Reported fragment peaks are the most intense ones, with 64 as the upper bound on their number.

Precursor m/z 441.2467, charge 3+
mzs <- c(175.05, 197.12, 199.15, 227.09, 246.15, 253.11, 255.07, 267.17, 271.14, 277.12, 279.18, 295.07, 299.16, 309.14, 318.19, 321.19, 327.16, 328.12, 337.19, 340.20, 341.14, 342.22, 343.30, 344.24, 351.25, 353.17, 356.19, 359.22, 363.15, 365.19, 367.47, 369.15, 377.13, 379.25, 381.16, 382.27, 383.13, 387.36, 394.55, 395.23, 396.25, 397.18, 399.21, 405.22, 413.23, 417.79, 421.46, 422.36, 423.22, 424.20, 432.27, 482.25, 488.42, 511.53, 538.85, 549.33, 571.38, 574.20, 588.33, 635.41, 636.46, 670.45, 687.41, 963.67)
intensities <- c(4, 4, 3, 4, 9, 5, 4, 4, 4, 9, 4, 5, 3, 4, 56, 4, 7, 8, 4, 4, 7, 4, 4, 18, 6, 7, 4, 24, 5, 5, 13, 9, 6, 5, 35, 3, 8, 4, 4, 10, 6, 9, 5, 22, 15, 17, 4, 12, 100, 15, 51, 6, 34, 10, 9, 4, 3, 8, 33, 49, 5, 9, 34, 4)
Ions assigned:
423.22 → b5-H2O
318.19 → y5²⁺
432.27 → y7-H2O²⁺
635.41 → y5
488.42 → y4
687.41 → b7
588.33 → b6
359.22 → y3
344.24 → b7²⁺
417.79 → b8²⁺
413.23 → a5
538.85 → b10²⁺ or y10-H2O²⁺
246.15 → y2
353.17 → b4-NH3
482.25 → b9²⁺
636.46 → y5 M+1
175.05 → y1
271.14 → a3
299.16 → b3
Peptide: INAAAFVFEIAR
Certainty: 0.99
Other possibilities: n/a
Formula: C62H96N16O16
Intensity explained: 60%
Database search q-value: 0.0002

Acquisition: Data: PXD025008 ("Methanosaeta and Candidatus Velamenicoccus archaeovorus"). Sample conditions: run type: fraction series; organism: Methanosaeta and Candidatus Velamenicoccus archaeovorus (enrichment culture); material: cells; medium: methanogenic medium with limonene as carbon source; extract: 10 000 S pellet (10kS cells); fraction: gel slice 02. Protein cleavage by trypsin. Instrument = LTQ Orbitrap Velos; fragmentation = CID. Low-resolution MS/MS; allow 0.5 m/z on fragment masses.